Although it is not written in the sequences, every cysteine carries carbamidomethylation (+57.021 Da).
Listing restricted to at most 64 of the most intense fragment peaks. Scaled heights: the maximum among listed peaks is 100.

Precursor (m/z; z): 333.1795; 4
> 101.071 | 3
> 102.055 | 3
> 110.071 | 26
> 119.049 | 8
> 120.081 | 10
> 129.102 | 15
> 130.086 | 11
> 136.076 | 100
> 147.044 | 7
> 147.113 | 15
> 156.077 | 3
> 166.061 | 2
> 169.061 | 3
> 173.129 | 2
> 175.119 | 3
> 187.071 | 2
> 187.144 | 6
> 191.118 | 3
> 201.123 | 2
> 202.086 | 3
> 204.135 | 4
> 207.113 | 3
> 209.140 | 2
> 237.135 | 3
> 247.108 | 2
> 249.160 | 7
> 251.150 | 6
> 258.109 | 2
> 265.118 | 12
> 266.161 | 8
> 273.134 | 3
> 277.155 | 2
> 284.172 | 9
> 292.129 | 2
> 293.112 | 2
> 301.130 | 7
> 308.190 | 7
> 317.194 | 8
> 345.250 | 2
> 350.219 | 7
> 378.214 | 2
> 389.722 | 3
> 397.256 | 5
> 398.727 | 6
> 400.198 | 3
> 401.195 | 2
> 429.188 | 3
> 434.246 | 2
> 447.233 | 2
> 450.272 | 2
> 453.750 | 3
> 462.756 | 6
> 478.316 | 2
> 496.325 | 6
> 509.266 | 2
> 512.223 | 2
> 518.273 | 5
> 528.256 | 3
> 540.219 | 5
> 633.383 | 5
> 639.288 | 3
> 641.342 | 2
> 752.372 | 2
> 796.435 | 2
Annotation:
mz,ion
147.113,y(1) +K
284.172,y(2) +H
397.256,y(3) +L
496.325,y(4) +V
633.383,y(5) +H
317.194,y(5)++
398.727,y(6)++ +Y
434.246,y(7)++ +A
462.756,y(8)++ +G
277.155,b(2) +IY
129.102,y(1)-H2O
130.086,y(1)-NH3
266.161,y(2)-H2O
478.316,y(4)-H2O
518.273,y(9)-H2O++
249.160,a(2)
169.061,int(EG-H2O)
187.071,int(EG)
209.140,int(HV-CO)
237.135,int(HV)
251.150,int(LH)
258.109,int(EGA)
265.118,int(YE-CO)
273.134,int(YH-CO)
292.129,int(GAY)
293.112,int(YE)
301.130,int(YH)
350.219,int(HVL)
400.198,int(YHV)
429.188,int(GAYH)
102.055,E immonium
110.071,H immonium
136.076,Y immonium
ID: IYEGAYHVLHK - very strong, 99%
Molecular formula: C63H92N16O16
Theoretical neutral mass: 1328.6877 Da
Error: +0.9 ppm
Explained intensity: 73%
Bond coverage: 9 of 10
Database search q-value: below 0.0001
Precursor neutral mass: 1328.689 Da
Residues the ladder does not order: I1-Y2

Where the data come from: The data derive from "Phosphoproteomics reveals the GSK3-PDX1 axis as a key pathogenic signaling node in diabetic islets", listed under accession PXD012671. Species in the dataset: Homo sapiens and Mus musculus. Recorded for this sample: material: pancreatic islets. The digestion used trypsin. Run on Q Exactive, fragmented with HCD.